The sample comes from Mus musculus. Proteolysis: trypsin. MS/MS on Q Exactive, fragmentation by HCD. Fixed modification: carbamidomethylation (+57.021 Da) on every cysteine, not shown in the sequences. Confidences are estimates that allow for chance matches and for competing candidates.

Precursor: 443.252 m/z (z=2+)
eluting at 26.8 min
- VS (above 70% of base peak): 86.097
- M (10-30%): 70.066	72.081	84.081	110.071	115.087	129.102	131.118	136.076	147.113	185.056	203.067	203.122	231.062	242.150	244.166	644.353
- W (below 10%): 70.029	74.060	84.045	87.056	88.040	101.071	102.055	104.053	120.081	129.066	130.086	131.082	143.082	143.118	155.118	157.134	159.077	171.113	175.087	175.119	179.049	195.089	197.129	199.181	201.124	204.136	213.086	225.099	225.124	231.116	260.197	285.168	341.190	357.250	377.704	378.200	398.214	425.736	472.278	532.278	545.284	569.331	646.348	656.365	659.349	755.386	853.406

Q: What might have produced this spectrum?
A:
1. LQVFGHGK - 0.99

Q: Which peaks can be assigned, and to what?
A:
m/z 86.097: immonium L/I
m/z 72.081: immonium V
m/z 129.102: y1-H2O
m/z 242.150: b2
m/z 84.081: immonium K-NH3
m/z 644.353: y6
m/z 147.113: y1
m/z 110.071: immonium H
m/z 84.045: immonium Q-NH3
m/z 225.124: b2-NH3
m/z 545.284: y5
m/z 120.081: immonium F
m/z 130.086: y1-NH3
m/z 378.200: y7-NH3^2
m/z 101.071: immonium Q
m/z 398.214: y4
m/z 341.190: y3
m/z 204.136: y2
m/z 195.089: internal-GH
m/z 755.386: y7-NH3

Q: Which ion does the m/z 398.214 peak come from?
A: The peak at m/z 398.214 belongs to y4, i.e. the last 4 residues (GHGK), charge 1+.